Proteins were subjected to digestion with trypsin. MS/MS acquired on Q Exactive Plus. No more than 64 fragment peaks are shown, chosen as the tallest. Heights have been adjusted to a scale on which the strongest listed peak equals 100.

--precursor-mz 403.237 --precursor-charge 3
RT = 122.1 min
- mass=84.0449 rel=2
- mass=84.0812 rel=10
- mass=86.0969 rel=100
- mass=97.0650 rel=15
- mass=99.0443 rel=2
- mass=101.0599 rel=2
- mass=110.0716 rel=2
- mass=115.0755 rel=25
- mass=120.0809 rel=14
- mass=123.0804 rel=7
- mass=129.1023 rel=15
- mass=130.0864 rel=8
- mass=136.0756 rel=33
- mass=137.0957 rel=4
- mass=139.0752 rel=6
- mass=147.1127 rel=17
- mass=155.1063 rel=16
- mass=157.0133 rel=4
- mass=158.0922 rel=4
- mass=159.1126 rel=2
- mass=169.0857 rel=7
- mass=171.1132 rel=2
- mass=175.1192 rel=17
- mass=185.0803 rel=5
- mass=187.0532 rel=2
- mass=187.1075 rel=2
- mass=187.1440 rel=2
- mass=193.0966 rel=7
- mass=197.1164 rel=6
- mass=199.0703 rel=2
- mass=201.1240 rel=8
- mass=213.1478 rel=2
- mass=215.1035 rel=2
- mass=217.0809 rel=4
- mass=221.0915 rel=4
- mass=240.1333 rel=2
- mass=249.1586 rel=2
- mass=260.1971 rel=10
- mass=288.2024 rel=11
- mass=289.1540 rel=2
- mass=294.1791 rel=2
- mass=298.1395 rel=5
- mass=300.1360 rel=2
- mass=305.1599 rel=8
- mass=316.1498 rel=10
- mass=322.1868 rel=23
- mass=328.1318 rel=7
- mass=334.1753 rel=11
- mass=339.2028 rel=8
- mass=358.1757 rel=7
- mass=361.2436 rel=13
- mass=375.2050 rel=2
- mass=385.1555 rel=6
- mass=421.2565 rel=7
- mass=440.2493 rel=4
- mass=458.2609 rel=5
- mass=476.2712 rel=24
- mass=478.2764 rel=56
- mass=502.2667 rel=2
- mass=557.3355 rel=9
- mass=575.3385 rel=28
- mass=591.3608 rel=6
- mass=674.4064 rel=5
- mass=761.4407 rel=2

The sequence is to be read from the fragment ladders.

The precursor has m/z 403.237 and charge 3+, which gives a neutral mass of 1206.689 Da.

y ions in order from the C-terminus, measured from water plus a proton (19.018):
y1 147.1127: +128.0949 = K
y2 260.1971: +113.0844 = L/I
y3 361.2436: +101.0465 = T
y4 476.2712: +115.0276 = D
y5 575.3385: +99.0673 = V
y6 674.4064: +99.0679 = V
y7 761.4407: +87.0343 = S
Intact peptide (MH+) less the final y ion: 446.26 = a gap (residues unknown)

b ions read from the N-terminal end; the starting point is a proton (1.007):
b2 171.1132: +170.1059 = a gap consistent with A + V, or G + L/I
b3 334.1753: +163.0621 = Y

Across the two ladders, b 334.1753 to the complement of y 761.4407: 113.09 = L/I

What the steps support is [170.1059]YLSVVDTLK; they leave the rest open. Read L as L or I.

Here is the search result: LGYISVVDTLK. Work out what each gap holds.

170.1059: LG, 170.106 by calculation
Total: 1206.686 Da calculated, 1206.689 Da from the precursor.

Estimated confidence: very strong, 99%
Matched peaks:
- Imm-K-NH3, 84.0812
- Imm-L/I, 86.0969
- y1-H2O+, 129.1023
- y1-NH3+, 130.0864
- Imm-Y, 136.0756
- y1+, 147.1127
- internal SV-CO, 159.1126
- b2+, 171.1132
- internal SV, 187.1075
- internal GY-CO, 193.0966
- internal DT-H2O, 199.0703
- internal IS, 201.1240
- internal VD, 215.1035
- internal DT, 217.0809
- internal GY, 221.0915
- y2+, 260.1971
- internal VDT-H2O, 298.1395
- internal VDT, 316.1498
- b3+, 334.1753
- y3+, 361.2436
- y4-H2O+, 458.2609
- y4+, 476.2712
- y5-H2O+, 557.3355
- y5+, 575.3385
- y6+, 674.4064
- y7+, 761.4407